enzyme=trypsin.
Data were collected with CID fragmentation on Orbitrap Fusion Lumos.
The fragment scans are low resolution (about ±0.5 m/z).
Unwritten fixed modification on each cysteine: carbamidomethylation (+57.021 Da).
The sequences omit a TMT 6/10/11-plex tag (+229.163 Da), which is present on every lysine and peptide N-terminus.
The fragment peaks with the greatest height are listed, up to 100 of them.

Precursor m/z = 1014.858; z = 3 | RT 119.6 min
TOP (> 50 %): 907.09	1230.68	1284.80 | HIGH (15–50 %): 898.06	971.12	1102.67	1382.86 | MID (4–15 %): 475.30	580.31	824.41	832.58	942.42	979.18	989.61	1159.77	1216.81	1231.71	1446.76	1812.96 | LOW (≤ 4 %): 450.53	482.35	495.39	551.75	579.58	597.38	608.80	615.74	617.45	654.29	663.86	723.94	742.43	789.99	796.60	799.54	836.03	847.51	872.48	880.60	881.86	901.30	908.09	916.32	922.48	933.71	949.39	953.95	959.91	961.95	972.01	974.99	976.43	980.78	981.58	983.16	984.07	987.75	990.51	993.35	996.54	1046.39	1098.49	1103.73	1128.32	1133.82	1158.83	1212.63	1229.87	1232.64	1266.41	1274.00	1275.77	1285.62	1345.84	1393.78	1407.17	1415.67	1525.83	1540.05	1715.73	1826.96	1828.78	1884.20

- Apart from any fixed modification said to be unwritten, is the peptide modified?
  Yes. What should be reported: oxidation on M25.

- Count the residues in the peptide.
  Residue count: 25.

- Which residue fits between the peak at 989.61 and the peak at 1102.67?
  The gap is 113.06, which matches leucine or isoleucine (L/I), residue mass 113.08.

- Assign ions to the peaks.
  y(4) = 475.30 | y(8)++ or b(9)++ = 580.31 | b(14)-H2O++ = 789.99 | y(5) = 832.58 | b(5) = 847.51 | y(15)-H2O++ = 898.06 | y(15)++ = 907.09 | y(6) = 933.71 | y(17)++ = 971.12 | b(7) = 989.61 | b(7) M+1 = 990.51 | b(8) = 1102.67 | b(8) M+1 = 1103.73 | y(8) = 1159.77 | y(9) = 1216.81 | b(10) = 1230.68 | b(10) M+1 = 1231.71 | b(21)-H2O++ = 1275.77 | b(21)++ = 1284.80 | y(10) = 1345.84 | b(23)++ = 1382.86 | y(11) = 1446.76 | b(13) = 1525.83 | y(15) = 1812.96 | b(16) = 1826.96 | y(16) = 1884.20

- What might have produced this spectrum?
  {"EEETEAAIGAPPTATEGPETKPVLM(+15.99)": 0.99}

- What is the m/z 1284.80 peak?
  Peak m/z 1284.80 -> b(21)++: the first 21 residues (EEETEAAIGAPPTATEGPETK), charge 2+.

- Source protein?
  Transcription intermediary factor 1-beta (TRIM28, Q13263), residues 555 to 579.